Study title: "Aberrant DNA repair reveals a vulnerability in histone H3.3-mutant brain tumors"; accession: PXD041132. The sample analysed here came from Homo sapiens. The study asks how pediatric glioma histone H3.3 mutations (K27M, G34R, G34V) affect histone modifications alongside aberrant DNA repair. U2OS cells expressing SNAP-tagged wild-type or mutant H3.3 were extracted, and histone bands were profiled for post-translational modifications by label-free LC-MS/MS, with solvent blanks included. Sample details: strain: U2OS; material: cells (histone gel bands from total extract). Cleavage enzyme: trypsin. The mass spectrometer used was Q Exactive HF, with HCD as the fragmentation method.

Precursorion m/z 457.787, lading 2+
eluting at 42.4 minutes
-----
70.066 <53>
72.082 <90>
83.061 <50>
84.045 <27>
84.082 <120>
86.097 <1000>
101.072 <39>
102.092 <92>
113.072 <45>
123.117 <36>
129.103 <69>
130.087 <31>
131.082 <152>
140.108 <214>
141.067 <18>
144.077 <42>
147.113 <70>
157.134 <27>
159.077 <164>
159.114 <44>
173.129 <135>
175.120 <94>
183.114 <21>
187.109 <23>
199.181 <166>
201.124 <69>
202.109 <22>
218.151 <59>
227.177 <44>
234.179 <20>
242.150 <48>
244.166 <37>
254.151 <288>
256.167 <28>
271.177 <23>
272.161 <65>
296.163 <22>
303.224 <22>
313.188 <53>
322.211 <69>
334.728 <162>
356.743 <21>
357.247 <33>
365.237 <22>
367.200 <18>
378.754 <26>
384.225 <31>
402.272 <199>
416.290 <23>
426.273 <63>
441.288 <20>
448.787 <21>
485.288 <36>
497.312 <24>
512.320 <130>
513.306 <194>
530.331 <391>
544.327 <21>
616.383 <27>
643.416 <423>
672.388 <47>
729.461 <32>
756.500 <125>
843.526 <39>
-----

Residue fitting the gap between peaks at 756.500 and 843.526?
With a residue mass of 87.032, serine (S) matches the gap of 87.026.

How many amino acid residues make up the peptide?
It contains 8 residues.

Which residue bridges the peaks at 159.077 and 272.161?
The peaks are 113.084 apart, matching leucine or isoleucine (L/I) with residue mass 113.084.

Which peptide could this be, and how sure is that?
ASLIQK(prop)AK
Probability correct: 90%

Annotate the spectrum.
immonium L/I at 86.097, y5 at 643.416, y4 at 530.331, b3-H2O at 254.151, y3 at 402.272, b5 at 513.306, internal LI-CO at 199.181, b2 at 159.077, a2 at 131.082, y4-H2O at 512.320, y6 at 756.500, immonium K-NH3 at 84.082, y1 at 147.113, y2-NH3 at 201.124, y5^2 at 322.211, y1-H2O at 129.103, b3 at 272.161, internal IQK(prop) at 426.273, y2 at 218.151, internal QK(prop) at 313.188, internal IQ at 242.150, internal LI at 227.177, y7 at 843.526, immonium Q at 101.072, a3 at 244.166, y1-NH3 at 130.087, internal QK(prop)A at 384.225, internal K(prop)A at 256.167, immonium Q-NH3 at 84.045, y6^2 at 378.754, internal IQK(prop)A at 497.312, parent-H2O^2 at 448.787, b2-H2O at 141.067

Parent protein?
14-3-3 protein sigma (SFN, P31947), residues 4 to 11.

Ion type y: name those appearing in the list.
y1, y2, y3, y4, y5, y6 and y7.